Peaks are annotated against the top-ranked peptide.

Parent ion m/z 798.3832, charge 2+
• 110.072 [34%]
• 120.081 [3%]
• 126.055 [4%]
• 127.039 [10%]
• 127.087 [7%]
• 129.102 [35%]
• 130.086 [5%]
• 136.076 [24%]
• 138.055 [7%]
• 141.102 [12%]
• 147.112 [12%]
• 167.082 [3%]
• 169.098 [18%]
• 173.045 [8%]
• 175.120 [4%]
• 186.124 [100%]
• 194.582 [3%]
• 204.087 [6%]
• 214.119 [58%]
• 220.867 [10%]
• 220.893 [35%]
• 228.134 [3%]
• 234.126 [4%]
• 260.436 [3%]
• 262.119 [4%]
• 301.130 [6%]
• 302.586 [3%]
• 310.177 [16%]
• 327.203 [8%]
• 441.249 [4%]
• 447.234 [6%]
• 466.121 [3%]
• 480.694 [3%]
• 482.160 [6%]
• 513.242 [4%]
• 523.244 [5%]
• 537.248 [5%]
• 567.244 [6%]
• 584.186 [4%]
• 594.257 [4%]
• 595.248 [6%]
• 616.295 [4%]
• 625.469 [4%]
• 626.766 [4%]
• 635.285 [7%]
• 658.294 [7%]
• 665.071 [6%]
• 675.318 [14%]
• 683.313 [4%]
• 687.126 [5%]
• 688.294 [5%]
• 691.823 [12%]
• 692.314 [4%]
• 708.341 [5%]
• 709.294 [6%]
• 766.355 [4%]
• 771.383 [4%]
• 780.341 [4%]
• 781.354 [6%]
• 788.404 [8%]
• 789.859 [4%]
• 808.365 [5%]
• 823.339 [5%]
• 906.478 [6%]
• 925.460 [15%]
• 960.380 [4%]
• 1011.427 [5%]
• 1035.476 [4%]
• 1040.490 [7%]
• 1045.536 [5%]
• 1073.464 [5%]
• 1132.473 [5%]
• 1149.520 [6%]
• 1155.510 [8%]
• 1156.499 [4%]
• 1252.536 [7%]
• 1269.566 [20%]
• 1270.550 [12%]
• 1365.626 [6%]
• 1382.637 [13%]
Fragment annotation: immonium H 110.072 | y1-H2O 129.102 | y1-NH3 130.086 | immonium Y 136.076 | y1 147.112 | a2 186.124 | b2 214.119 | internal IN 228.134 | internal HY 301.130 | y2 310.177 | b3 327.203 | b4 441.249 | y3 447.234 | internal NDDH 482.160 | y10-NH3^2+ 626.766 | y10^2+ 635.285 | y5-NH3 658.294 | y5 675.318 | y11-NH3^2+ 683.313 | y11^2+ 691.823 | y6-NH3 771.383 | y6 788.404 | precursor-NH3^2+ 789.859 | b7 808.365 | y7 925.460 | b9 1035.476 | y8 1040.490 | b10 1149.520 | y9 1155.510 | y10-NH3 1252.536 | y10 1269.566 | y11-NH3 1365.626 | y11 1382.637
Suggested sequence: NVINDDHINNHYK (99%)
Mods: none | Chemical formula: C68H102N22O23 | Theoretical neutral mass: 1594.7488 Da | Error: +1.9 ppm | Matched intensity: 62% | Bonds covered: 11 of 12 | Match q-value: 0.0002 | Source protein: Tetratricopeptide repeat protein, putative (PF3D7_1241900, Q8I510) | Location: 114-126 | Taxon: Plasmodium falciparum | Order not shown by the fragments: N1-V2

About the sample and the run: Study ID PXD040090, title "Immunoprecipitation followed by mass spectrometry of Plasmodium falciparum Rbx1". Sample origin: Plasmodium falciparum 3D7. The sample: genotype: episomal PfRbx1-myc expression; treatment: Myc-Trap immunoprecipitation; extract: anti-Myc immunoprecipitate eluate. Digestion: trypsin. MS2 spectra: HCD, acquired on Q Exactive HF.